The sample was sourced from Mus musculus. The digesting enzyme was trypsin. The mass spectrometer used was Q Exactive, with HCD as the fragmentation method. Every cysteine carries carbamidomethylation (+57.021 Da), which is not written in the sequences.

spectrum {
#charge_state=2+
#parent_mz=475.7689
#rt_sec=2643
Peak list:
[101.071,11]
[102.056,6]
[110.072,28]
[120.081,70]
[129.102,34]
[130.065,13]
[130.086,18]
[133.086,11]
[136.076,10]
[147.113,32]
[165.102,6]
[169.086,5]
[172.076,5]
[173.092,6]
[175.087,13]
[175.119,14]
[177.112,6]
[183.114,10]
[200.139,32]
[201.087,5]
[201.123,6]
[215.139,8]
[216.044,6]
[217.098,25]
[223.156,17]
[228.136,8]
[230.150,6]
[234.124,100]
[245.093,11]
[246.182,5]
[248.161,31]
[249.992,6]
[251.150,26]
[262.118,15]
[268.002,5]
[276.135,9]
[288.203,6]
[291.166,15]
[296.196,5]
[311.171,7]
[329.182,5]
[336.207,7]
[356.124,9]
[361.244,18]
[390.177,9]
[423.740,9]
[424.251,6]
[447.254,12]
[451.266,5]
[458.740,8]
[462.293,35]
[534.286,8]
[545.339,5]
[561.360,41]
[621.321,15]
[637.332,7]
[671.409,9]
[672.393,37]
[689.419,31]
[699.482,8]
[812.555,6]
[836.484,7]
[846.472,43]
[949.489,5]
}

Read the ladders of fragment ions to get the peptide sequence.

At charge 2+, a precursor m/z of 475.7689 gives a neutral mass of 949.523 Da.

Take water plus a proton (19.018) as the start and read the y series from the C-terminus:
y1 147.113: +128.095 = K
y2 248.161: +101.048 = T
y3 361.244: +113.083 = L/I
y4 462.293: +101.049 = T
y5 561.360: +99.067 = V
y6 689.419: +128.059 = Q
y7 836.484: +147.065 = F
Subtracting the last y ion from MH+: 114.05 = N

b-ion series, N-terminus onward, starting at 1.007 (a proton):
b2 262.118: +261.111 = possibly F + N
b3 390.177: +128.059 = Q

Result: NFQVTLTK, 949.523 Da (calculated). The masses do not tell L from I, so that choice is not read from the ladders.

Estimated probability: 99%
Labelled peaks: 234.124 -> a2, 120.081 -> immonium F, 561.360 -> y5, 672.393 -> y6-NH3, 462.293 -> y4, 129.102 -> y1-H2O, 147.113 -> y1, 200.139 -> QV-CO internal, 248.161 -> y2, 689.419 -> y6, 361.244 -> y3, 130.086 -> y1-NH3, 262.118 -> b2, 245.093 -> b2-NH3, 101.071 -> immonium Q, 183.114 -> VT-H2O internal, 276.135 -> FQ internal, 671.409 -> y6-H2O, 390.177 -> b3, 215.139 -> TL internal, 228.136 -> QV internal, 836.484 -> y7, 311.171 -> QVT-H2O internal, 336.207 -> y6-H2O++, 230.150 -> y2-H2O, 201.123 -> VT internal, 329.182 -> QVT internal